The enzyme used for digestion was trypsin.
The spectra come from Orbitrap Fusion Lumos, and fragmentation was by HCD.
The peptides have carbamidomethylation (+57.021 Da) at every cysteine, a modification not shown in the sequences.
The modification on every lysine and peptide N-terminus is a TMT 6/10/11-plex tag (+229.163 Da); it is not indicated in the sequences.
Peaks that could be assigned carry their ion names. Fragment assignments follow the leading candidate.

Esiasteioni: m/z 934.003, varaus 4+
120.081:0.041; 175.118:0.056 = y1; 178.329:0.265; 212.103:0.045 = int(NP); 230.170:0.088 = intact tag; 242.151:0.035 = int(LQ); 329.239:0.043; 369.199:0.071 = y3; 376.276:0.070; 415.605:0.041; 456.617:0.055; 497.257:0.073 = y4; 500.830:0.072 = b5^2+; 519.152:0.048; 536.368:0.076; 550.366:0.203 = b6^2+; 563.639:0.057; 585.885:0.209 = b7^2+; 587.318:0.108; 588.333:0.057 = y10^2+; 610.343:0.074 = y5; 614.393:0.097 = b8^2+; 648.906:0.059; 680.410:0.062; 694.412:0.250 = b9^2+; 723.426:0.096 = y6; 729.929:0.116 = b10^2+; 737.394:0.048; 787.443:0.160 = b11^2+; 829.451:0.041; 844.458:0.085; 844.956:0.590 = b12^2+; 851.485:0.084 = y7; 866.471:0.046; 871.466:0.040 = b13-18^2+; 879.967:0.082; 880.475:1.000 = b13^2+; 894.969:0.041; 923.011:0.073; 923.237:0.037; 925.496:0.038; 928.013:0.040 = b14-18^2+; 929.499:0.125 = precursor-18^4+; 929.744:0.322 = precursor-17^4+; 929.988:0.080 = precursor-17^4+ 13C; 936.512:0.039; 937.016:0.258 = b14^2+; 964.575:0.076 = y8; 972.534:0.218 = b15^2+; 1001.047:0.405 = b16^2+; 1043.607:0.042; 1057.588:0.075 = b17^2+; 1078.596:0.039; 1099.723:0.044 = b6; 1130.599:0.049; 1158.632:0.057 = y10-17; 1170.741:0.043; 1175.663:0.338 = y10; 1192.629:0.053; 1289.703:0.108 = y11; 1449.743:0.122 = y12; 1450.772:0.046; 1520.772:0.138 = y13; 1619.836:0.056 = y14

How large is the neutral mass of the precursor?
3731.983 Da, obtained as 4 × (m/z − 1.00728).

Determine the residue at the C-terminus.
Arginine, written R.

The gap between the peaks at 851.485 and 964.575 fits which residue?
Observed 113.090, residue mass 113.084, matched to leucine or isoleucine (L/I).

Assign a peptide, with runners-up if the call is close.
1. KLVNSVAGCADDALAGLVACNPNLQLLQGHR	0.99

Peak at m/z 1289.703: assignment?
m/z 1289.703 corresponds to y11, i.e. the last 11 residues (NPNLQLLQGHR), charge 1+.